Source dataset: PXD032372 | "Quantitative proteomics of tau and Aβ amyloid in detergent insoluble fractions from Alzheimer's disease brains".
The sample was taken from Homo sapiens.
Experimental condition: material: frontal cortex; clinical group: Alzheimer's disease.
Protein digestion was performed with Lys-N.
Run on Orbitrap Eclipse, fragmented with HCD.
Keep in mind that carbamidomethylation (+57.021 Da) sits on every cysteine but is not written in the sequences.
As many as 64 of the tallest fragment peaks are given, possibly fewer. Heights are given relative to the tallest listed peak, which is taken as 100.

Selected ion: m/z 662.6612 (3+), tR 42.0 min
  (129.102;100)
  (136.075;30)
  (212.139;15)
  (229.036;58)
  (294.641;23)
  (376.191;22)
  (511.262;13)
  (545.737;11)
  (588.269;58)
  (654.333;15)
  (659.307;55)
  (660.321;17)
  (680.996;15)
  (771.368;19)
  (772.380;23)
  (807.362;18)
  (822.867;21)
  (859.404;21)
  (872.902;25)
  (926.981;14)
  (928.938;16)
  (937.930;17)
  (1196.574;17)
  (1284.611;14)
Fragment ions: 376.19 is y3, 588.27 is y5, 294.64 is y5^2+, 659.31 is y6, 212.14 is b2-H2O, 1196.57 is b12-H2O
Proposed peptide: KTVAPQGQDMASIAPDNRS (possible)